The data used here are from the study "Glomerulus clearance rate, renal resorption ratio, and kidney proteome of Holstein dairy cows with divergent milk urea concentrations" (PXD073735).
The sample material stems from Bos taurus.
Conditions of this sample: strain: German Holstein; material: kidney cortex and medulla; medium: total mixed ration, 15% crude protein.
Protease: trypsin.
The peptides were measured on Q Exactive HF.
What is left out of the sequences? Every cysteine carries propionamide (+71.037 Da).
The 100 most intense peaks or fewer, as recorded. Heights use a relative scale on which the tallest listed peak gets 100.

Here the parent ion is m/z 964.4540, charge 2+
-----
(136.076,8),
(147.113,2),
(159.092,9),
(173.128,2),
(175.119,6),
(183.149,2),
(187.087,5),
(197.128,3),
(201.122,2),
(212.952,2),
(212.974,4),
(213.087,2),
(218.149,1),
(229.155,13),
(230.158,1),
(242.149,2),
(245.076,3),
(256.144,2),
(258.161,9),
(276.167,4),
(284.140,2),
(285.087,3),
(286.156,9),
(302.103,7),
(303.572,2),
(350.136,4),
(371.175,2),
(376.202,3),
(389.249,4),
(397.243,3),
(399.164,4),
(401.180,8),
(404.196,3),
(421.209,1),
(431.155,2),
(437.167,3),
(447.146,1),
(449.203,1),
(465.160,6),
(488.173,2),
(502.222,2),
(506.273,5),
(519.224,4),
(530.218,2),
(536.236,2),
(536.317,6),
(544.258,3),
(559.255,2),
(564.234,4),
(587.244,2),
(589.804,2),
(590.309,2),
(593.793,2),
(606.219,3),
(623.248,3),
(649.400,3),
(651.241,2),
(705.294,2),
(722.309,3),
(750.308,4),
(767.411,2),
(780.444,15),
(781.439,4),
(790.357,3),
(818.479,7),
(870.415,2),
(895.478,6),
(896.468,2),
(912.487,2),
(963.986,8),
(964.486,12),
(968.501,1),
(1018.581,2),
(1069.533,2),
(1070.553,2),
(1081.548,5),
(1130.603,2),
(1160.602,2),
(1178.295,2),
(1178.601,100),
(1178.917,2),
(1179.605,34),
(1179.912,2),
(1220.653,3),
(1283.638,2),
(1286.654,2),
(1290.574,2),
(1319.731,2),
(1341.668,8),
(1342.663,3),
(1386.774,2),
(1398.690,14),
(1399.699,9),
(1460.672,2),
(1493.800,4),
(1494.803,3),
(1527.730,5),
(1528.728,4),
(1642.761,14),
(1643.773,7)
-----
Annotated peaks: y1 +R 175.119, y2 +T 276.167, y3 +I 389.249, y4 +F 536.317, y5 +L 649.400, y6 +M 780.444, y7 +D 895.478, y8 +W 1081.548, y9 +P 1178.601, y9 2+ 589.804, y10 +Y 1341.668, y11 +G 1398.690, y12 +E 1527.730, y13 +D 1642.761, b2 +VW 286.156, b3 +D 401.180, b4 +E 530.218, b5 +G 587.244, b6 +Y 750.308, y9-H2O 1160.602, a2 258.161, a6 722.309, DE internal 245.076, PW-CO internal 256.144, PW internal 284.140, EGY internal 350.136, PWD internal 399.164, WDE internal 431.155, DEGY internal 465.160, PWDMLF internal 790.357, Imm-Y 136.076, Imm-W 159.092, y9 2+ isotope 590.309, y9 isotope 1179.605, y10 isotope 1342.663, y11 isotope 1399.699, y12 isotope 1528.728, y13 isotope 1643.773
Plausible peptides:
1. VWDEGYPWDMLFITR - 0.99
Modifications: none
Formula: C92H126N20O24S
Calculated monoisotopic mass: 1926.8975 Da
Precursor mass error: -2.1 ppm
Explained intensity: 65%
Species: Bos taurus
Precursor neutral mass: 1926.893 Da